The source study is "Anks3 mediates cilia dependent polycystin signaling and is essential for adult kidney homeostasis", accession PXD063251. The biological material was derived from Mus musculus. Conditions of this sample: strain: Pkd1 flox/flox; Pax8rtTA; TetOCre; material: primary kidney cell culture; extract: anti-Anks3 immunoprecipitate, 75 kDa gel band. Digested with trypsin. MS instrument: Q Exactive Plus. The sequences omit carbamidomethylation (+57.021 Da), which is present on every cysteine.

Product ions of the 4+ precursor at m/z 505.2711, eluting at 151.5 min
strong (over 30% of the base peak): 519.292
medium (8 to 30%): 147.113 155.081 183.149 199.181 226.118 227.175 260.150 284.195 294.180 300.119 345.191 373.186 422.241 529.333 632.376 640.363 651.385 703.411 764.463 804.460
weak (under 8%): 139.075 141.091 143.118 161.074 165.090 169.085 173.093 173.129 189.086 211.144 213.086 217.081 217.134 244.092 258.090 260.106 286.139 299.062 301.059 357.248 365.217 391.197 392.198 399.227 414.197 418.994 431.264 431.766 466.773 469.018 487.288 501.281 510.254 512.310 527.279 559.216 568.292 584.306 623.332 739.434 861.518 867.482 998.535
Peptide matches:
* IIGLDQVAGMSETALPGAFK, very high
Modified residues: none | Monoisotopic mass: 2017.0554 Da | Mass error: -0.1 ppm | Backbone bonds with an ion: 14 of 19 | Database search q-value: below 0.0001 | Source protein: Myosin-9 (Myh9, Q8VDD5) | Location: 618-637 | Protein's organism: Mus musculus | Neutral mass: 2017.055 Da | Order not fixed by the main ion series: L4-D5, A8-M10, S11-E12
Assigned peaks: 147.113 = y1, 294.180 = y2, 365.217 = y3, 422.241 = y4, 519.292 = y5, 260.150 = y5++, 632.376 = y6, 703.411 = y7, 804.460 = y8, 227.175 = b2, 284.195 = b3, 512.310 = b5, 640.363 = b6, 739.434 = b7, 998.535 = b10, 623.332 = b6-NH3, 199.181 = a2, 155.081 = int(PG), 173.093 = int(TA), 183.149 = int(LP-CO), 189.086 = int(SE-CO), 211.144 = int(LP), 217.081 = int(SE), 226.118 = int(PGA), 244.092 = int(DQ), 260.106 = int(AGM), 286.139 = int(GLD), 373.186 = int(PGAF), 414.197 = int(GLDQ)